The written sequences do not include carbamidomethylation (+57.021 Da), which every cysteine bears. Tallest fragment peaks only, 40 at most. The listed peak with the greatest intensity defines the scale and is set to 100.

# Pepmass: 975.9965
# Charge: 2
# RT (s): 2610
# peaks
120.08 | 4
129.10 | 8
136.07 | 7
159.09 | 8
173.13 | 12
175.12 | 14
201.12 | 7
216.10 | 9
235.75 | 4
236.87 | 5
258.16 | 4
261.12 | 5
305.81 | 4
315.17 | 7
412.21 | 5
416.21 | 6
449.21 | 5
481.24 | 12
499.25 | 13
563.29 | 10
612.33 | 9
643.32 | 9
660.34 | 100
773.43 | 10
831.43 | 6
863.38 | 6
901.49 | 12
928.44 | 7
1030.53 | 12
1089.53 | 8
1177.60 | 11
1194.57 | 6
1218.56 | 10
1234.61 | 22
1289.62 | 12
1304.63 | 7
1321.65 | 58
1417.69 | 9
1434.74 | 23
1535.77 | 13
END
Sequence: SLNTTISGFEQLPPQYR
Conf.: 0.99
Modified residues: none
Elemental formula: C87H135N23O28
Calculated monoisotopic mass: 1949.9847 Da
Precursor mass error: -3.2 ppm
Bonds covered: 13 of 16
Precursor neutral mass: 1949.978 Da
Residues whose order the peaks leave open: S1-L2, P14-Y16
Fragment annotation: 175.12 = y1; 563.29 = y4; 660.34 = y5; 773.43 = y6; 901.49 = y7; 1030.53 = y8; 1177.60 = y9; 1234.61 = y10; 1321.65 = y11; 1434.74 = y12; 1535.77 = y13; 201.12 = b2; 315.17 = b3; 416.21 = b4; 449.21 = y3-17; 643.32 = y5-17; 1304.63 = y11-17; 1417.69 = y12-17; 499.25 = b5-18; 612.33 = b6-18; 173.13 = a2; 216.10 = int(NT); 120.08 = imm(F); 136.07 = imm(Y)

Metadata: The peptides come from proteins digested with trypsin. The measurements used LTQ Orbitrap Elite as the mass spectrometer and HCD for fragmentation.